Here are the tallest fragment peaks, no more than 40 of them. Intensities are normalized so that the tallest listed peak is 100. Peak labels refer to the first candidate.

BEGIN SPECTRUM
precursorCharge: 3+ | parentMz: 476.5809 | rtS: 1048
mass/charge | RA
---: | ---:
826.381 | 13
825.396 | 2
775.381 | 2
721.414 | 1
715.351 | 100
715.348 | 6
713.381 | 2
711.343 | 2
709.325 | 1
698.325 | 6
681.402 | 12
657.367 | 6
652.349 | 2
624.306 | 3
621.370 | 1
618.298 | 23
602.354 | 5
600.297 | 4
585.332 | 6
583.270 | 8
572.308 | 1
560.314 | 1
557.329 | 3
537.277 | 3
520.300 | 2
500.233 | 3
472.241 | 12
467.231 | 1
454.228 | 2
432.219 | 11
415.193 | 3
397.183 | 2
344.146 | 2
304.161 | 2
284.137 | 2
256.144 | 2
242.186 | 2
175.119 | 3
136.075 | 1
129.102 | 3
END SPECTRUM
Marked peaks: y1 175.119; y2 304.161; y3 432.219; y4 618.298; y5 715.351; b2 242.186; b4 472.241; b6 713.381; y3-NH3 415.193; y5-NH3 698.325; y6-H2O 825.396; y6-NH3 826.381; b4-H2O 454.228; internal-PW-CO 256.144; internal-PW 284.137; internal-N[Deamidated]DI 344.146
ID: LKN[Deamidated]DIQPWQER (near certain)
Modifications: deamidation on N3 | Theoretical neutral mass: 1426.7205 Da | Precursor mass error: +0.3 ppm | Bonds covered: 7 of 10 | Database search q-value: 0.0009 | Protein's organism: Chlamydomonas reinhardtii | Observed mass: 1426.721 Da

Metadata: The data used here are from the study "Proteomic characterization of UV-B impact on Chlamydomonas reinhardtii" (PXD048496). The sample comes from Chlamydomonas reinhardtii. enzyme=trypsin. The instrument used was Q Exactive HF.